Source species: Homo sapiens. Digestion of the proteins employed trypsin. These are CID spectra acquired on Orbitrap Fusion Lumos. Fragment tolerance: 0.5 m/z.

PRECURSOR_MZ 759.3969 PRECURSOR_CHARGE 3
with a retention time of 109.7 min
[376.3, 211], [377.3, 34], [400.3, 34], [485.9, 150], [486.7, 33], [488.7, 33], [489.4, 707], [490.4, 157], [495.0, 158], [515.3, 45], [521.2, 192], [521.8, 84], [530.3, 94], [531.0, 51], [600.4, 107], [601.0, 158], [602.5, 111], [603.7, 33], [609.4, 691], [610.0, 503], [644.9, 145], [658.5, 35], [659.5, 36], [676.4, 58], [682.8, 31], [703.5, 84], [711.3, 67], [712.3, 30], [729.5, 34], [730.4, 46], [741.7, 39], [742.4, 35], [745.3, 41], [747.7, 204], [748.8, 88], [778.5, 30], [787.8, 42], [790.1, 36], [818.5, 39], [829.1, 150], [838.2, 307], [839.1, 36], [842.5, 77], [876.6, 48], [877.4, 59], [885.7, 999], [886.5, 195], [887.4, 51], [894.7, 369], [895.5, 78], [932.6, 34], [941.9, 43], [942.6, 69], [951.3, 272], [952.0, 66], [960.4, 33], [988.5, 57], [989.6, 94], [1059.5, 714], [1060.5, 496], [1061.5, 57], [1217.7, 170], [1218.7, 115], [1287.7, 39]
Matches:
1. (tmt)-NWQDNTAPMGNDTILK(tmt) (prob. 0.99)
PTMs: a TMT 6/10/11-plex tag on the N-terminus and a TMT 6/10/11-plex tag on K16
Elemental formula: C93[13C]8H160N24[15N]2O31S
Calculated monoisotopic mass: 2275.1673 Da
Mass error: +0.7 ppm
Bond coverage: 11 of 15
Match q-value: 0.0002
Protein match: Aryl hydrocarbon receptor (AHR, P35869)
Precursor neutral mass: 2275.169 Da
Order not fixed by the main ion series: N1-W2, D4-T6, P8-M9
Ion assignments: 376.3 (y1); 377.3 (y1 iso1); 489.4 (y2); 490.4 (y2 iso1); 530.3 (b2); 600.4 (y9-H2O^2); 602.5 (y3); 609.4 (y9^2); 644.9 (y10^2); 658.5 (b3); 703.5 (y4); 818.5 (y5); 829.1 (b13-H2O^2); 838.2 (b13^2); 885.7 (b14-H2O^2); 894.7 (b14^2); 932.6 (y6); 941.9 (b15-H2O^2); 951.3 (b15^2); 988.5 (b6); 989.6 (y7); 1059.5 (b7); 1060.5 (b7 iso1); 1217.7 (y9); 1218.7 (y9 iso1); 1287.7 (b9)